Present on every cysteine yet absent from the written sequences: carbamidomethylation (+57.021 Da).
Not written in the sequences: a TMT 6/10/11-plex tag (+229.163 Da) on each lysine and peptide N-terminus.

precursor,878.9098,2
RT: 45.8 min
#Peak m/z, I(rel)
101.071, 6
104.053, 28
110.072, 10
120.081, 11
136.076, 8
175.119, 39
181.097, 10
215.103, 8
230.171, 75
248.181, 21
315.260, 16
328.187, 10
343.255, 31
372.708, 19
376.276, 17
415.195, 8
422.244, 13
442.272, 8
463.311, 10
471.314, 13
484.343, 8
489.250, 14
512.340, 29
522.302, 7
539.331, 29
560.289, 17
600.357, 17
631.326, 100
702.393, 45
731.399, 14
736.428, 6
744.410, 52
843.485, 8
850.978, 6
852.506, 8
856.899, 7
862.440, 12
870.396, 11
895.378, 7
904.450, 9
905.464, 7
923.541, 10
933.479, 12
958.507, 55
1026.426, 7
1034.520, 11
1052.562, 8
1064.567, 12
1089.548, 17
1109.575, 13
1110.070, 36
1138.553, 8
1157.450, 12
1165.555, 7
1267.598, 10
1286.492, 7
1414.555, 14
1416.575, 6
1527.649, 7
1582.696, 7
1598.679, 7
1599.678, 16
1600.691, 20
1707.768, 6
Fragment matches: y1 = 175.119, y7 = 895.378, y8 = 1026.426, y9 = 1157.450, y10 = 1286.492, y11 = 1414.555, b1 = 343.255, b2 = 471.314, b3 = 600.357, b4 = 731.399, b5 = 862.440, b6 = 933.479, b7 = 1034.520, b8 = 1165.555, b11 = 1582.696, y3-NH3 = 415.195, a1 = 315.260, precursor-NH3(2+) = 870.396, imm. Q = 101.071, imm. M = 104.053, tag ion = 230.171
Sequence: LQEMMATMCQER
Match probability: 0.99
PTMs: only the fixed ones | Theoretical neutral mass: 1755.7979 Da | Precursor mass error: +4.1 ppm | Bond coverage: 9 of 11 | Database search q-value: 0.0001 | Protein match: tRNA N6-adenosine threonylcarbamoyltransferase (Osgep, Q9WVS2) | Species: Rattus norvegicus

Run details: Material from Rattus norvegicus was analysed. Recorded for this sample: material: adenohypophysis; multiplexed conditions: negative control and GnRH (gonadorelin) treated. Digested with trypsin. Acquisition: HCD on Q Exactive HF.